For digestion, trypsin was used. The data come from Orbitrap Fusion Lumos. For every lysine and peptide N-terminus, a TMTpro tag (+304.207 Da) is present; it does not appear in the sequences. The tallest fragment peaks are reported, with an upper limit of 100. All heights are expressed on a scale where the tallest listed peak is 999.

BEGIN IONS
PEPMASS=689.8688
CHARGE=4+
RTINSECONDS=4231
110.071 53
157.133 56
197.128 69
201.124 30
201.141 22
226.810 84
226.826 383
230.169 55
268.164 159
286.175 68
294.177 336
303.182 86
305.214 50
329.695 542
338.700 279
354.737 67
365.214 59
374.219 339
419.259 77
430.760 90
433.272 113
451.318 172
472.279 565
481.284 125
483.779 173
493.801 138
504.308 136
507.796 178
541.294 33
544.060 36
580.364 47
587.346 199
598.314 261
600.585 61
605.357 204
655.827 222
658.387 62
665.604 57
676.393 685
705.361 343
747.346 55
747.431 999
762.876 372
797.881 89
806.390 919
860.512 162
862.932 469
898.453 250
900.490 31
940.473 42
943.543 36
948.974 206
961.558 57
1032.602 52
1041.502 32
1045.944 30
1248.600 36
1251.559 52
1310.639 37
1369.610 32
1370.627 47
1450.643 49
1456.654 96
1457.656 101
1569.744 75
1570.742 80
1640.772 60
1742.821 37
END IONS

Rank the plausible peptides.
QATAALTALSDVDNDEETRK
Certainty: 99%

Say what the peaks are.
  451.32 y1
  354.74 y3++
  419.26 y4++
  483.78 y5++
  541.29 y6++
  598.31 y7++
  1310.64 y8
  655.83 y8++
  705.36 y9++
  762.88 y10++
  806.39 y11++
  862.93 y12++
  898.45 y13++
  948.97 y14++
  433.27 b1
  504.31 b2
  605.36 b3
  676.39 b4
  747.43 b5
  860.51 b6
  961.56 b7
  1032.60 b8
  797.88 y11-NH3++
  587.35 b3-H2O
  658.39 b4-H2O
  943.54 b7-H2O
  201.12 int(LS)
  268.16 int(ALT-H2O)
  286.18 int(ALT)
  305.21 intact tag

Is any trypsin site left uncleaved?
The chain stayed uncut after R19, which makes 1.

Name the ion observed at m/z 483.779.
At m/z 483.779: y5++, corresponding to the last 5 residues (EETRK), charge 2+.

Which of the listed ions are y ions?
y1, y3, y4, y5, y6, y7, y8, y9, y10, y11, y12, y13 and y14.

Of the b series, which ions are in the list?
b1, b2, b3, b4, b5, b6, b7 and b8.